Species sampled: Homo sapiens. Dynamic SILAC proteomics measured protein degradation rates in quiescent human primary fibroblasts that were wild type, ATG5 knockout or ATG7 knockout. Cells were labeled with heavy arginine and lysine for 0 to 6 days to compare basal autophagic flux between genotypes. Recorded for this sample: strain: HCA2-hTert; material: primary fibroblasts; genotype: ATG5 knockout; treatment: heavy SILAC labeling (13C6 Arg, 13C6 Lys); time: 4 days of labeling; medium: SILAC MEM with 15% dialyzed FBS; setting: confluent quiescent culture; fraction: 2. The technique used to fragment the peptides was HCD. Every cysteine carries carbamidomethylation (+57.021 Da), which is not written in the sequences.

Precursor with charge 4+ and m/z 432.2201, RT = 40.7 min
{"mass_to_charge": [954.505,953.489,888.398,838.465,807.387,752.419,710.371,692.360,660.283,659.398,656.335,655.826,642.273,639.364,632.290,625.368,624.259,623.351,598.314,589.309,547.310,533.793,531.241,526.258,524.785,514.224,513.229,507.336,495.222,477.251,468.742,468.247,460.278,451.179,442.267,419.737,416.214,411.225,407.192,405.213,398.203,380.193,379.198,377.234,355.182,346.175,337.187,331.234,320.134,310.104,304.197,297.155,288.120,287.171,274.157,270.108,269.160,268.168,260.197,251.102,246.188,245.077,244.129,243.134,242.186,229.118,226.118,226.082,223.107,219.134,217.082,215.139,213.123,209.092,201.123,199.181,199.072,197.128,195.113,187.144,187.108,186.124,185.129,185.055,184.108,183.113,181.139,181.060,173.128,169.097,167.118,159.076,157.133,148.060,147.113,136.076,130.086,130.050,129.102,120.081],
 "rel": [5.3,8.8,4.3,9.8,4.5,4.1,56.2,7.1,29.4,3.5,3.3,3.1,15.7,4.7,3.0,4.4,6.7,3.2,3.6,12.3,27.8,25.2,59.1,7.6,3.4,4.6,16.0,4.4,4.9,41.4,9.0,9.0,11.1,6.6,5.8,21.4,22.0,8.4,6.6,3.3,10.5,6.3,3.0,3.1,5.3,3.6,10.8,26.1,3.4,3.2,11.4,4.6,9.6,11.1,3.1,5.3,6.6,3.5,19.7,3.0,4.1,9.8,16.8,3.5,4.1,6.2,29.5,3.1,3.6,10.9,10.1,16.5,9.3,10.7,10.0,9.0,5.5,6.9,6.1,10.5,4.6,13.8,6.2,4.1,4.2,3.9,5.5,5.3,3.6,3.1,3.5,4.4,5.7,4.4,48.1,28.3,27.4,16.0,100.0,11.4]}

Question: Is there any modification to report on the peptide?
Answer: No, nothing to report.

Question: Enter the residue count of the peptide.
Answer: Length: 15 residues.

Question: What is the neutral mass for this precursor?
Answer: Multiplying (m/z − 1.00728) by 4 gives a neutral mass of 1724.851 Da.

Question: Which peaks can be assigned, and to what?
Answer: y1-18 (129.102), y1-17 (130.086), imm. Y (136.076), y1 (147.113), internal-AL-28 (157.133), internal-GT (159.076), b2-17 (169.097), internal-AL (185.129), b2 (186.124), internal-SE-18 (199.072), internal-LD-28 (201.123), internal-EL-28 (215.139), internal-SE (217.082), internal-YS-28 (223.107), internal-LD (229.118), y2-18 (242.186), internal-EL (243.134), internal-DK (244.129), internal-ED (245.077), internal-YS (251.102), y2 (260.197), b3-18 (269.160), internal-GTE-18 (270.108), y5^2 (274.157), b3 (287.171), internal-GTE (288.120), y3 (331.234), internal-KYS (379.198), b4-18 (398.203), internal-DKY (407.192), y7-17^2 (411.225), b4 (416.214), y7^2 (419.737), y4-18 (442.267), internal-YSEA (451.179), y4 (460.278), y8-18^2 (468.247), y8^2 (477.251), b5-18 (513.229), y9-18^2 (524.785), b5 (531.241), y9^2 (533.793), y5 (547.310), y10-18^2 (589.309), y10^2 (598.314), a6 (632.290), b6-18 (642.273), y11^2 (655.826), b6 (660.283), y6-18 (692.360), y6 (710.371), y7 (838.465), b8 (888.398), y8 (953.489)

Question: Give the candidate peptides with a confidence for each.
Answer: {"KGTEDELDKYSEALK": "99%"}

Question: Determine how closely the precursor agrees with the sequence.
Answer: Expected m/z 432.2190; deviation +2.6 ppm.